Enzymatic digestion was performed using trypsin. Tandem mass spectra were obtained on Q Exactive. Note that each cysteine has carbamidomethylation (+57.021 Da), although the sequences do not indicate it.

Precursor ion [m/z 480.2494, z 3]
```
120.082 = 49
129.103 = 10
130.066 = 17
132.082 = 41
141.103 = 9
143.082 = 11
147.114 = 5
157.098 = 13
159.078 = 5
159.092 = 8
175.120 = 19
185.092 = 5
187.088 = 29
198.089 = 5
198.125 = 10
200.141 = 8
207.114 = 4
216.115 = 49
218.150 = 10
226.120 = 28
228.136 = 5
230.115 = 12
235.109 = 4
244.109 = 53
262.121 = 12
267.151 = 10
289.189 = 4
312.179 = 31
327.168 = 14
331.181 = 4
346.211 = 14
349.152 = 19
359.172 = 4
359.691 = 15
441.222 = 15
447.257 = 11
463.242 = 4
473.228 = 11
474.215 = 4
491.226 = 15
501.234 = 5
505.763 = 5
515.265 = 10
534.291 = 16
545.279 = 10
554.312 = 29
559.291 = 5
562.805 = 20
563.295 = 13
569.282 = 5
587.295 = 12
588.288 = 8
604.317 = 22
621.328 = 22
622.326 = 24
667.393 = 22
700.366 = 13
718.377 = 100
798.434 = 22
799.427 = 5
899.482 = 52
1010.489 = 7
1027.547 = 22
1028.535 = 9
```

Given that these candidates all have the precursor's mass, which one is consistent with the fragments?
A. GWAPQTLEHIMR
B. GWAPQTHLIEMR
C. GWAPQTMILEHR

Option: C; peptide: GWAPQTMILEHR. The number of matched b and y ions is 6 for A, 6 for B and 10 for C.

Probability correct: 99%
Peak labels:
- 175.120: y1
- 312.179: y2
- 441.222: y3
- 554.312: y4
- 667.393: y5
- 798.434: y6
- 899.482: y7
- 1027.547: y8
- 562.805: y9 2+
- 244.109: b2
- 505.763: y8-NH3 2+
- 216.115: a2
- 327.168: int. PQT
- 159.092: W immonium